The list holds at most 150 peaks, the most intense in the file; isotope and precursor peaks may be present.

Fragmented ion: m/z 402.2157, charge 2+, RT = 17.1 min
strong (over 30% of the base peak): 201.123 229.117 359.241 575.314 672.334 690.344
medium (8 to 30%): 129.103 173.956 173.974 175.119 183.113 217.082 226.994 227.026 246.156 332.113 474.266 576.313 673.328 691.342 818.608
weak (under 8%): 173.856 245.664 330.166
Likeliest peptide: LDTDLAR (confident)
Modifications: none | Theoretical neutral mass: 802.4185 Da | Share of listed intensity explained: 78% | Backbone bonds with an ion: 6 of 6 | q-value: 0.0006 | Taxon: Homo sapiens | Neutral mass: 802.417 Da | Stretches of unproven order: none
Matched peaks: 175.119: y1, 201.123: a2, 217.082: internal DT, 229.117: b2, 246.156: y2, 330.166: b3, 359.241: y3, 474.266: y4, 575.314: y5, 576.313: y5 13C, 672.334: y6-H2O, 690.344: y6, 691.342: y6 13C

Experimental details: The sample was obtained from Homo sapiens. The sample: treatment: bait: KAT6A-P300 fusion. The digest was prepared with trypsin. The instrument in this experiment was Orbitrap Exploris 480; ions were fragmented by HCD.